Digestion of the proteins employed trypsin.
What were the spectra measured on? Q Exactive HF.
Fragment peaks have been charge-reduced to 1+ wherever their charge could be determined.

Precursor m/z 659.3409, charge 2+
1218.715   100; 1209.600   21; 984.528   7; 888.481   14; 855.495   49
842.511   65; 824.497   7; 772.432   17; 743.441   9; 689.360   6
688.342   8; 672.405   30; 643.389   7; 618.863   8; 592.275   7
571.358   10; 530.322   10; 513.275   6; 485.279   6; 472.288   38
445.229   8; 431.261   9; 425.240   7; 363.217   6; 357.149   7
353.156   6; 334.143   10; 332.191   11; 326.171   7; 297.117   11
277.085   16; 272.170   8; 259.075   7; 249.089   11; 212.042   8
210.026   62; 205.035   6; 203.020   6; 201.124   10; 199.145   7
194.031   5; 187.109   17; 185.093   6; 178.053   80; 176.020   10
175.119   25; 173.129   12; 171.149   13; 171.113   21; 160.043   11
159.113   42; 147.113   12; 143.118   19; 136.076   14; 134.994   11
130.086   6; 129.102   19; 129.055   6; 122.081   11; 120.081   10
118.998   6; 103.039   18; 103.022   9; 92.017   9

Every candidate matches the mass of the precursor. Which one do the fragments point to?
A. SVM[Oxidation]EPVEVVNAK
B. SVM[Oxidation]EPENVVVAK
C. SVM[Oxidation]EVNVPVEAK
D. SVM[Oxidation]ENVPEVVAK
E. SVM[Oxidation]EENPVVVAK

Answer A: SVM[Oxidation]EPVEVVNAK. Looking at matched b and y ions, we get 8 for A, 5 for B, 5 for C, 5 for D and 5 for E.

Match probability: 99%
Explained peaks: 129.102 [y(1)-H2O], 130.086 [y(1)-NH3], 147.113 [y(1)], 159.113 [a(2)], 187.109 [b(2)], 201.124 [y(2)-NH3], 332.191 [y(3)], 334.143 [b(3)], 431.261 [y(4)], 530.322 [y(5)], 855.495 [y(8)], 984.528 [y(9)]